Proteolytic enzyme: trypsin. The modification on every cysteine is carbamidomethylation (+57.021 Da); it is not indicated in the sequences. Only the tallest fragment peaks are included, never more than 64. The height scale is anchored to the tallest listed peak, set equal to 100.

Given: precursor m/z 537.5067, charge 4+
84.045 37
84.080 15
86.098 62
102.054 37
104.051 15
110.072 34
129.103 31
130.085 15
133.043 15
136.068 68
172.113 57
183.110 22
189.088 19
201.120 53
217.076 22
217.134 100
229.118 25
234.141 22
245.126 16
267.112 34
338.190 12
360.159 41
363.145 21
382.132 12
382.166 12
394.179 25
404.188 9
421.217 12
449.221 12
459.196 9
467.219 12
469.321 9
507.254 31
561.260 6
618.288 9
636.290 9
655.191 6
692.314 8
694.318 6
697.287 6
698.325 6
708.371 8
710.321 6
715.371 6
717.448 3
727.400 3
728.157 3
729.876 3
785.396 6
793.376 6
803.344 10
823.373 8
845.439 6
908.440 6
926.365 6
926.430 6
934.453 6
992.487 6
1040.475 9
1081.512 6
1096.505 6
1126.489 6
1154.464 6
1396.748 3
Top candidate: MIDLSEESLHENIEICSK, probability 90%
Mods: only the fixed ones; Theoretical neutral mass: 2145.9922 Da; Error: +2.5 ppm; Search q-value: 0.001; Observed mass: 2145.998 Da; Residues whose order the peaks leave open: M1-I2, L4-E6, E7-H10, E11-I13, S17-K18
Peak annotations:
  84.045 E-H2O immonium
  84.080 K-NH3 immonium
  86.098 L/I immonium
  102.054 E immonium
  104.051 M immonium
  110.072 H immonium
  129.103 y1-H2O
  130.085 y1-NH3
  133.043 C(cam) immonium
  217.134 a2
  234.141 y2
  245.126 b2
  360.159 b3
  394.179 y3
  467.219 internal ESLH
  507.254 y4
  618.288 y5-H2O
  636.290 y5
  729.876 y12++
  785.396 y13-H2O++
  845.439 y7-H2O
  992.487 y8